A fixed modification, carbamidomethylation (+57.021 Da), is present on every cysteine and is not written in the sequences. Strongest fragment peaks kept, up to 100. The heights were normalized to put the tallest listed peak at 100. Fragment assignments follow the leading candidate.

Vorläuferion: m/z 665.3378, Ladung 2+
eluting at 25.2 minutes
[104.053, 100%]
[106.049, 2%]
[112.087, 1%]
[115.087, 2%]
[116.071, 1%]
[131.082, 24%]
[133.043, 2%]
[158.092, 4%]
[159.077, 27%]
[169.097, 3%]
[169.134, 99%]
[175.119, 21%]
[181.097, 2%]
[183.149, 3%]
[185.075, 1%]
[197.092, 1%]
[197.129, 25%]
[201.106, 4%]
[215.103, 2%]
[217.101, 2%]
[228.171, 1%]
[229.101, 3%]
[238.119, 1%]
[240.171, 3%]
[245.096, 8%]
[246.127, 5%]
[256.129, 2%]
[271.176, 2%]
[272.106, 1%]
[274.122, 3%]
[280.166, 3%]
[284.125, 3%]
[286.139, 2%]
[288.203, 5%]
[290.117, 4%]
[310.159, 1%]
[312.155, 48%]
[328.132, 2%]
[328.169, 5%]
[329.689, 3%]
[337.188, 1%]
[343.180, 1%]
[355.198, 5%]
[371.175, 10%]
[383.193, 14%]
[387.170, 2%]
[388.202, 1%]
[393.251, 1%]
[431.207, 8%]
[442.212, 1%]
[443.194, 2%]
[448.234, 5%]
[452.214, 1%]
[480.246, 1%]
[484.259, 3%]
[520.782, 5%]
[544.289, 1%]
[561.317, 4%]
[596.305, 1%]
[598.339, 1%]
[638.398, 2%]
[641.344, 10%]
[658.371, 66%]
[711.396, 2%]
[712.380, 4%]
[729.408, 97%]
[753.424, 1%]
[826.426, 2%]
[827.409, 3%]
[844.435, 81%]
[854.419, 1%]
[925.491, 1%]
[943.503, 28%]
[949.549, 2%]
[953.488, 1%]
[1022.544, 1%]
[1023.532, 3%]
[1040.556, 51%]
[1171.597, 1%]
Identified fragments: 175.119 -> y1 +R, 288.203 -> y2 +L, 448.234 -> y3 +C, 561.317 -> y4 +L, 658.371 -> y5 +P, 729.408 -> y6 +A, 844.435 -> y7 +D, 943.503 -> y8 +V, 1040.556 -> y9 +P, 520.782 -> y9^2, 1171.597 -> y10 +M, 159.077 -> b2 +SA, 290.117 -> b3 +M, 387.170 -> b4 +P, 158.092 -> y1-17, 271.176 -> y2-17, 431.207 -> y3-17, 544.289 -> y4-17, 641.344 -> y5-17, 712.380 -> y6-17, 826.426 -> y7-18, 827.409 -> y7-17, 925.491 -> y8-18, 1022.544 -> y9-18, 1023.532 -> y9-17, 272.106 -> b3-18, 131.082 -> a2, 169.097 -> internal AP, 169.134 -> internal PV-28, 197.129 -> internal PV, 201.106 -> internal MP-28, 215.103 -> internal VD, 229.101 -> internal MP, 246.127 -> internal LC-28, 274.122 -> internal LC, 284.125 -> internal DAP, 286.139 -> internal VDA, 312.155 -> internal PVD, 328.169 -> internal MPV, 371.175 -> internal PLC, 383.193 -> internal PVDA, 442.212 -> internal APLC, 443.194 -> internal MPVD, 480.246 -> internal PVDAP, 484.259 -> internal PLCL, 104.053 -> M immonium, 112.087 -> R-17 immonium, 133.043 -> C(cam) immonium
Peptide call: SAMPVDAPLCLR (very high, 99%)
Mods: only the fixed ones | Calculated monoisotopic mass: 1328.6581 Da | Matched intensity: 93% | Bonds covered: 10 of 11 | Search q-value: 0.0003 | Protein: Fibromodulin (Fmod, P50608) | Residues: 358-369 | Residues the ladder does not order: S1-A2

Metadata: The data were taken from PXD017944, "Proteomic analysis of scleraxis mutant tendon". Sample source (organism): Mus musculus. Sample details: material: plantaris tendon; genotype: wild type; treatment: mechanical overload; time: 14 days overload; extract: 4 M guanidine-HCl soluble fraction. Peptides were generated by digestion with trypsin. Instrument for these spectra: Q Exactive.